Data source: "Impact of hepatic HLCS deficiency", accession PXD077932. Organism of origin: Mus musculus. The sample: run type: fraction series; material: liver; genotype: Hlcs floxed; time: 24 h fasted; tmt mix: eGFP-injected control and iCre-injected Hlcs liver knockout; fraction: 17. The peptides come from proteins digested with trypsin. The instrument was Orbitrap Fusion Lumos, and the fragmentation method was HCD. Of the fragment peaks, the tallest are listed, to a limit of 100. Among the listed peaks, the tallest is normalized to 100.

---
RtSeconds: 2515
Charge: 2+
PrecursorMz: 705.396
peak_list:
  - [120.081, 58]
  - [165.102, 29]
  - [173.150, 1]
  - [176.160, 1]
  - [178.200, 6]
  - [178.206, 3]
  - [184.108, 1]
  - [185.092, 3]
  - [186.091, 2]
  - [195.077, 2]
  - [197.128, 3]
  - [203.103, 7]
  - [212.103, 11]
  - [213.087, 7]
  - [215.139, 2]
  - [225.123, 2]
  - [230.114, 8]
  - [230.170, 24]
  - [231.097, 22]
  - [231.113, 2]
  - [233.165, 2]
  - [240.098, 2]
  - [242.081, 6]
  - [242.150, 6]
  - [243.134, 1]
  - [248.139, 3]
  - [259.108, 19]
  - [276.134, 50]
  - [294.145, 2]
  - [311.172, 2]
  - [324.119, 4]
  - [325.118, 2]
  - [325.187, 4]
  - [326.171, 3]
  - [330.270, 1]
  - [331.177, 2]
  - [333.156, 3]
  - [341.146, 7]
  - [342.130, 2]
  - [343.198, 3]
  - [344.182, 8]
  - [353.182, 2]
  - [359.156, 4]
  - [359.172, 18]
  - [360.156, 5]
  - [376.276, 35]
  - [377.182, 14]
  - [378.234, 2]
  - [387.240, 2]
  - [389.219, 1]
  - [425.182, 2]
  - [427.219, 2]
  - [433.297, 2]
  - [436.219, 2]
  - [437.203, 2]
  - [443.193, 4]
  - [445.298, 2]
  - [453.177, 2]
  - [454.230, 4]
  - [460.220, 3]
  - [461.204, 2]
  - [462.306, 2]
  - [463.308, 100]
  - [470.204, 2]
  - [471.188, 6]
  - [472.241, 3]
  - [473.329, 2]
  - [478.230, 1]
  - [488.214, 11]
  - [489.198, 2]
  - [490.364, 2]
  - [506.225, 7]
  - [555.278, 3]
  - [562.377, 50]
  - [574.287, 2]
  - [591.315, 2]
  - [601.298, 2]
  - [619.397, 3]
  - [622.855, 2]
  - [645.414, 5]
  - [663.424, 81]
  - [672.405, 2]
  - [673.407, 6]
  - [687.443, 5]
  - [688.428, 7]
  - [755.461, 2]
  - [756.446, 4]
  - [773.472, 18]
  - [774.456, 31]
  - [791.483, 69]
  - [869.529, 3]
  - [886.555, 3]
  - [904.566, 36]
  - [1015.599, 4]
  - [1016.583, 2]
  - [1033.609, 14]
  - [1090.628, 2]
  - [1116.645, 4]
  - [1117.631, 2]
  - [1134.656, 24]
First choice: FQTEIQTVSK(+229.16)
Est. probability: 99%
Other candidates: nothing close
Chemical formula: C60[13C]4H105N14[15N]O20
Cleavages seen: 8 of 9
Source protein: Aspartate--tRNA ligase, cytoplasmic (Dars1, Q922B2)
Position in protein: 321-330
Precursor neutral mass: 1408.777 Da
Fragment assignments: 376.276 = y1+ | 463.308 = y2+ | 562.377 = y3+ | 663.424 = y4+ | 791.483 = y5+ | 904.566 = y6+ | 1033.609 = y7+ | 1134.656 = y8+ | 276.134 = b2+ | 377.182 = b3+ | 506.225 = b4+ | 445.298 = y2-H2O+ | 645.414 = y4-H2O+ | 773.472 = y5-H2O+ | 774.456 = y5-NH3+ | 387.240 = y5-H2O++ | 886.555 = y6-H2O+ | 1015.599 = y7-H2O+ | 1016.583 = y7-NH3+ | 1116.645 = y8-H2O+ | 1117.631 = y8-NH3+ | 622.855 = y9-H2O++ | 259.108 = b2-NH3+ | 359.172 = b3-H2O+ | 360.156 = b3-NH3+ | 488.214 = b4-H2O+ | 489.198 = b4-NH3+ | 601.298 = b5-H2O+ | 248.139 = a2+ | 478.230 = a4+ | 203.103 = TE-CO internal | 212.103 = QT-H2O internal | 213.087 = TE-H2O internal | 215.139 = EI-CO internal | 225.123 = EI-H2O internal | 230.114 = QT internal | 231.097 = TE internal | 242.150 = IQ internal | 243.134 = EI internal | 325.187 = IQT-H2O internal | 326.171 = TEI-H2O internal | 341.146 = QTE-H2O internal | 343.198 = IQT internal | 344.182 = TEI internal | 359.156 = QTE internal | 472.241 = QTEI internal | 120.081 = F immonium | 230.170 = intact tag